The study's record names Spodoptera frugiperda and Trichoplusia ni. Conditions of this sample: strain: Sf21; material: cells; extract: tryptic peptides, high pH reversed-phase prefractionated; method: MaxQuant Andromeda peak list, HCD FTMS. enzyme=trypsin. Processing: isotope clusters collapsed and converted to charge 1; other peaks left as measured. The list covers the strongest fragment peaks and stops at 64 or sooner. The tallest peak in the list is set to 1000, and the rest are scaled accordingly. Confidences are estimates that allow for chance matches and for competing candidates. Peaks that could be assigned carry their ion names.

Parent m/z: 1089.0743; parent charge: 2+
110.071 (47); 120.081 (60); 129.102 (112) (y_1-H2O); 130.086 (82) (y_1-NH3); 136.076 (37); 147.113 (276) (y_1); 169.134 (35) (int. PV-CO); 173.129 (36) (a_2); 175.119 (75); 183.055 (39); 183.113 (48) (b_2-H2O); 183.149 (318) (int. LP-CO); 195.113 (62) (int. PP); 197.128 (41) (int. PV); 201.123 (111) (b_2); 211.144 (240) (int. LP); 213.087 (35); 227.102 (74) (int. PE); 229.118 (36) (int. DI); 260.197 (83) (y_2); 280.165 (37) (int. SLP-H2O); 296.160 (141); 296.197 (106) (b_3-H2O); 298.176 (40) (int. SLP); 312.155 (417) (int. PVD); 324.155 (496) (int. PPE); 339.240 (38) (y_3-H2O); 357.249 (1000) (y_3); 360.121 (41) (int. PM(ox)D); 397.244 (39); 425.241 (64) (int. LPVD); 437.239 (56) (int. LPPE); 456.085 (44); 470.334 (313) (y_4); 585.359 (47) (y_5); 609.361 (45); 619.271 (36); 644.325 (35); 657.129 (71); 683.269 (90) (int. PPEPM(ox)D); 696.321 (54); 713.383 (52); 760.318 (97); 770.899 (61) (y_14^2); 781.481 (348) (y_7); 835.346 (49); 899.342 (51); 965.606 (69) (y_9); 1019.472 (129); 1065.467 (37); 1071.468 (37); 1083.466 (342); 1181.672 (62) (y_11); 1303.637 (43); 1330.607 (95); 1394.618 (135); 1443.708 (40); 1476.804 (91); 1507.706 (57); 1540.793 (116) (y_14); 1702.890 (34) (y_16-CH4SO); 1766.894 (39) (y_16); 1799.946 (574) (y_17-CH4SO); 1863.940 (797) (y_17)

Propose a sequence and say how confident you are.
ISLPPEPM(ox)DTDALPVDIPIK (prob. 0.99)

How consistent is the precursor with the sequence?
Error in ppm: +0.1 (calculated m/z 1089.0741).